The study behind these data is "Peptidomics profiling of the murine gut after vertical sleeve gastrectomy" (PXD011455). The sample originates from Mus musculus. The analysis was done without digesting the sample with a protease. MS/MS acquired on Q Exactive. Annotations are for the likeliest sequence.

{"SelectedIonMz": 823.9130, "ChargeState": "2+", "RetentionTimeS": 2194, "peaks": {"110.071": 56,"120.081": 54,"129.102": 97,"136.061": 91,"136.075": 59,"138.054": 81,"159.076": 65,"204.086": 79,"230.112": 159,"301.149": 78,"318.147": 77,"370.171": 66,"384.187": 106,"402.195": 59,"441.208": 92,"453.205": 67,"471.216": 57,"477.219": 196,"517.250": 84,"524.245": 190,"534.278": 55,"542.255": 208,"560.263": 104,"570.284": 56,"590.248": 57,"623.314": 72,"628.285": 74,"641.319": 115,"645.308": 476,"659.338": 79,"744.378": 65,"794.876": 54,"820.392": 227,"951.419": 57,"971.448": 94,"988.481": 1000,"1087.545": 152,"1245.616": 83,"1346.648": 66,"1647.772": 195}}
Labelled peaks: 820.392 is y7; 988.481 is y9 +PA; 1087.545 is y10 +V; 1245.616 is y12 +SA; 623.314 is y12++; 1346.648 is y13 +T; 159.076 is b2 +SA; 230.112 is b3 +A; 301.149 is b4 +A; 402.195 is b5 +T; 560.263 is b7 +SA; 659.338 is b8 +V; 971.448 is y9-NH3; 384.187 is b5-H2O; 471.216 is b6-H2O; 542.255 is b7-H2O; 641.319 is b8-H2O; 477.219 is int. PNHQ; 517.250 is int. PAPNH; 645.308 is int. PAPNHQ; 110.071 is imm(H)
Potential peptides:
1. SAAATSAVPAPNHQPEV (high)
Chemical formula: C70H111N21O25
Theoretical neutral mass: 1645.8060 Da
Precursor mass error: +3.3 ppm
Explained intensity: 69%
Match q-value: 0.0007
Source protein: Aldehyde dehydrogenase, mitochondrial (Aldh2, P47738)
Order taken from the database: S1-A2, S6-A7, P9-A10, P11-V17